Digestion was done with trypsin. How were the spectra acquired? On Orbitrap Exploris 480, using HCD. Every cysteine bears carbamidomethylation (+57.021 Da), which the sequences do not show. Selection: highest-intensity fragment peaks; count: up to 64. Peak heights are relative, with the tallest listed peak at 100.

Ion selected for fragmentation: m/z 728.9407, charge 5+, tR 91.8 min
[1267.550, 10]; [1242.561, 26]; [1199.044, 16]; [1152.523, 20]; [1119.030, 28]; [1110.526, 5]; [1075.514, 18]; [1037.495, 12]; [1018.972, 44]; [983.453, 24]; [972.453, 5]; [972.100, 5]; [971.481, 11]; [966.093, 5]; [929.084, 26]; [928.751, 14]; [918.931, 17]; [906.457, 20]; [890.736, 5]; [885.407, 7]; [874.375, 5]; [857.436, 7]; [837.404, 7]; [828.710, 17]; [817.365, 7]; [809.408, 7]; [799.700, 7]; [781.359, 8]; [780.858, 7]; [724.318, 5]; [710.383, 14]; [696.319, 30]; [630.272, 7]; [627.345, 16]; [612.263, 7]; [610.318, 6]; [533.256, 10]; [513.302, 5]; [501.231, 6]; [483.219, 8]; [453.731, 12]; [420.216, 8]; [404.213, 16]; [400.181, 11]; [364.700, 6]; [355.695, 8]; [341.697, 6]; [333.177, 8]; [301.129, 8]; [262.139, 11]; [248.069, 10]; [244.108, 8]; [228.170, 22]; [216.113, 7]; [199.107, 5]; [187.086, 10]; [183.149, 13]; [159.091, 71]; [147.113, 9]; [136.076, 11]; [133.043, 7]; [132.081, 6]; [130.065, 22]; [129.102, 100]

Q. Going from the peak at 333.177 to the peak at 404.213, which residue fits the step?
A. A difference of 71.036 is observed; it matches alanine (A), residue mass 71.037.

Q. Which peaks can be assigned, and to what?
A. 147.113 y1 +K; 262.139 y2 +D; 333.177 y3 +A; 404.213 y4 +A; 533.256 y5 +E; 696.319 y6 +Y; 809.408 y7 +I; 906.457 y8 +P; 453.731 y8++; 1037.495 y9 +M; 1152.523 y10 +D; 1267.550 y11 +N(deam); 780.858 y13++ +RH; 837.404 y14++ +I; 918.931 y15++ +Y; 983.453 y16++ +E; 1018.972 y17++ +A; 1075.514 y18++ +L; 1199.044 y20++ +CS; 799.700 y20+++; 1242.561 y21++ +S; 828.710 y21+++; 890.736 y22+++ +W; 928.751 y24+++ +GG; 228.170 b2 +KV; 513.302 b5 +PTS; 627.345 b6 +N; 364.700 b7++ +T; 857.436 b8 +E; 971.481 b10 +GG; 1119.030 b20++; 129.102 y1-H2O; 610.318 b6-NH3; 710.383 b7-H2O; 355.695 b7-H2O++; 420.216 b8-H2O++; 1110.526 b20-NH3++; 199.107 PT internal; 216.113 GW-CO internal; 244.108 GW internal; 248.069 SC internal; 301.129 GGW internal; 400.181 PTSN internal; 501.231 PTSNT internal; 630.272 PTSNTE internal; 133.043 imm(C(cam)); 136.076 imm(Y); 159.091 imm(W); 781.359 y13++ 13C; 929.084 y24+++ 13C

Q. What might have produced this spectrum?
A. KVPTSNTEGGWSCSLAEYIRHN(deam)DMPIYEAADK (prob. 0.98)

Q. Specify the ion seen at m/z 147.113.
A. Peak at m/z 147.113, assigned y1: the last residue (K), charge 1+.

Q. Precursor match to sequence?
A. Calculation gives m/z 728.9395, hence an error of +1.7 ppm.

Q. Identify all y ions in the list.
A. y1, y2, y3, y4, y5, y6, y7, y8, y9, y10, y11, y13, y14, y15, y16, y17, y18, y20, y21, y22 and y24.